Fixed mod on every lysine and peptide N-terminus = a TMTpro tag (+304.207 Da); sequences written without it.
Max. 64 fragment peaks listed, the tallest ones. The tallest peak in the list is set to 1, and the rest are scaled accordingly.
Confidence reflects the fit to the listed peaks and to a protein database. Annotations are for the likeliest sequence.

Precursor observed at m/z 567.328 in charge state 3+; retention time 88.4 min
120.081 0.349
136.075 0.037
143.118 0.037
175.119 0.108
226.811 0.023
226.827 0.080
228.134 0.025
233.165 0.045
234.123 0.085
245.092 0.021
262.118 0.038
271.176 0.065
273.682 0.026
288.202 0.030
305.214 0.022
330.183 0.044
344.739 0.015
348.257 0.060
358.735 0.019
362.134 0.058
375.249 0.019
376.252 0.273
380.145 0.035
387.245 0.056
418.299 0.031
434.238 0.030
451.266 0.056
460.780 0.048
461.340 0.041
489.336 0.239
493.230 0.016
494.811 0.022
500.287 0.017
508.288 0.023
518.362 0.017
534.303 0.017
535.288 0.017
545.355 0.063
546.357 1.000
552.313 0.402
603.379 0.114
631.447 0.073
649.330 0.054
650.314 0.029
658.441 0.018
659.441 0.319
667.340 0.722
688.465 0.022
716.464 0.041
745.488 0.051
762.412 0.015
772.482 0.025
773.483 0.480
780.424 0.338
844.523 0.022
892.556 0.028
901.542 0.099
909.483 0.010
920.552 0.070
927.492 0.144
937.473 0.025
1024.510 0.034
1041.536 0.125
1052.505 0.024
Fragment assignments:
175.12 → y1
288.20 → y2
451.27 → y3
552.31 → y4
667.34 → y5
780.42 → y6
927.49 → y7
1041.54 → y8
376.25 → b1
489.34 → b2
546.36 → b3
659.44 → b4
773.48 → b5
920.55 → b6
271.18 → y2-NH3
434.24 → y3-NH3
534.30 → y4-H2O
535.29 → y4-NH3
649.33 → y5-H2O
650.31 → y5-NH3
762.41 → y6-H2O
909.48 → y7-H2O
1024.51 → y8-NH3
348.26 → a1
461.34 → a2
518.36 → a3
631.45 → a4
745.49 → a5
892.56 → a6
228.13 → int IN
234.12 → int NF-CO
262.12 → int NF
362.13 → int DTY-H2O
380.15 → int DTY
493.23 → int IDTY
120.08 → immonium F
136.08 → immonium Y
305.21 → cleaved tag
Hits:
  AIGINFIDTYIR (0.99)
PTMs: only the fixed ones
Elemental formula: C73[13C]7H127N17[15N]2O21
Cleavages seen: 11 of 11
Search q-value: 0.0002
Precursor neutral mass: 1698.962 Da
Order taken from the database: none

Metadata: The proteins had been digested by trypsin. Spectra from Orbitrap Fusion Lumos.